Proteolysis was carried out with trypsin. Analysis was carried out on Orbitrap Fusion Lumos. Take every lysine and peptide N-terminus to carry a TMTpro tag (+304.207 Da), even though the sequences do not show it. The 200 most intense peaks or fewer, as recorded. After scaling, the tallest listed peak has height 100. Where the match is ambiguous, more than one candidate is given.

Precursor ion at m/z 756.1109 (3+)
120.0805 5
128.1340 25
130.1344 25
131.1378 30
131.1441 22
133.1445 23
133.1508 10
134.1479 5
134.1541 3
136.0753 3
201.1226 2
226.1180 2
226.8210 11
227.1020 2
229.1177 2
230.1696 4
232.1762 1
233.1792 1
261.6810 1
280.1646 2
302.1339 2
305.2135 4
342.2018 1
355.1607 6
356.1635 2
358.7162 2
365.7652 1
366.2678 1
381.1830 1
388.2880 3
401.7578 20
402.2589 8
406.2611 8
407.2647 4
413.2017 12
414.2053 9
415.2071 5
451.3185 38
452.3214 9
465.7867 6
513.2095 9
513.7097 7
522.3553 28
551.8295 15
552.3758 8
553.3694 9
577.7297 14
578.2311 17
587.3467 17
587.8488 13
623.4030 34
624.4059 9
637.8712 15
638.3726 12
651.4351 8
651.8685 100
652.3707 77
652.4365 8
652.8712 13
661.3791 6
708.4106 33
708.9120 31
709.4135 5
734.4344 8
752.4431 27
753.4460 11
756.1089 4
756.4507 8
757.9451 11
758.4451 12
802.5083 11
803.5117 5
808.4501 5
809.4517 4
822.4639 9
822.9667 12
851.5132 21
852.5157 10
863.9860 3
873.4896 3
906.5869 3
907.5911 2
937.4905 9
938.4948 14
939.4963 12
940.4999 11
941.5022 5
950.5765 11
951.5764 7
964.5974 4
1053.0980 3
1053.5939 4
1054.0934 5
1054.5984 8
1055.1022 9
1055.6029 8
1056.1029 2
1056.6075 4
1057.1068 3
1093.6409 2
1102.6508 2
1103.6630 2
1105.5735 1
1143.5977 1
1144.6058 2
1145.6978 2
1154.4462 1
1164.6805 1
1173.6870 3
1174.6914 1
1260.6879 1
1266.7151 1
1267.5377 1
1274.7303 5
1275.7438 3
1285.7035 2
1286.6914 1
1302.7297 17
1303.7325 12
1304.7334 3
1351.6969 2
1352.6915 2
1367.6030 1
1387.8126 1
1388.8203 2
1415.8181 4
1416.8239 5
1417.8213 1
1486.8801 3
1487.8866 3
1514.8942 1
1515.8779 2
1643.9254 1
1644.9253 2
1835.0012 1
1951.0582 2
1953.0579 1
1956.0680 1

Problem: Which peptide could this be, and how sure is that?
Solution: {"RLIDQATAEIVETAK": "confident, 99%"}

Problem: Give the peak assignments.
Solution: 451.32: y1 | 522.36: y2 | 261.68: y2(2+) | 623.40: y3 | 752.44: y4 | 851.51: y5 | 964.60: y6 | 1093.64: y7 | 1164.68: y8 | 802.51: b4 | 401.76: b4(2+) | 465.79: b5(2+) | 1102.65: b7 | 551.83: b7(2+) | 1173.69: b8 | 587.35: b8(2+) | 1302.73: b9 | 651.87: b9(2+) | 1415.82: b10 | 708.41: b10(2+) | 1514.89: b11 | 757.95: b11(2+) | 1643.93: b12 | 822.46: b12(2+) | 734.43: y4-H2O | 1285.70: b9-NH3 | 863.99: b13-H2O(2+) | 1145.70: a8 | 1274.73: a9 | 1387.81: a10 | 1486.88: a11 | 756.11: p(3+) | 201.12: internal ID-CO | 229.12: internal ID | 302.13: internal TAE | 342.20: internal LID | 305.21: whole tag | 128.13: tag reporter | 130.13: tag reporter | 131.14: tag reporter | 131.14: tag reporter | 133.14: tag reporter | 133.15: tag reporter | 134.15: tag reporter | 134.15: tag reporter | 402.26: b4(2+)+i | 452.32: y1+i | 587.85: b8(2+)+i | 624.41: y3+i | 652.37: b9(2+)+i | 652.87: b9(2+)+2i | 708.91: b10(2+)+i | 709.41: b10(2+)+2i | 753.45: y4+i | 758.45: b11(2+)+i | 803.51: b4+i | 822.97: b12(2+)+i | 852.52: y5+i | 1103.66: b7+i | 1174.69: b8+i | 1275.74: a9+i | 1303.73: b9+i | 1304.73: b9+2i | 1388.82: a10+i | 1416.82: b10+i | 1417.82: b10+2i | 1487.89: a11+i | 1644.93: b12+i

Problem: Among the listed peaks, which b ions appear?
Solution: b4, b5, b7, b8, b9, b10, b11 and b12.

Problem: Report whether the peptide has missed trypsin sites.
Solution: Yes, 1: after R1.

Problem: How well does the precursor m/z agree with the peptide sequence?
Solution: The mass error is -3.6 ppm, as the calculated m/z is 756.1136.

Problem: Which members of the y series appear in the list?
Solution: y1, y2, y3, y4, y5, y6, y7 and y8.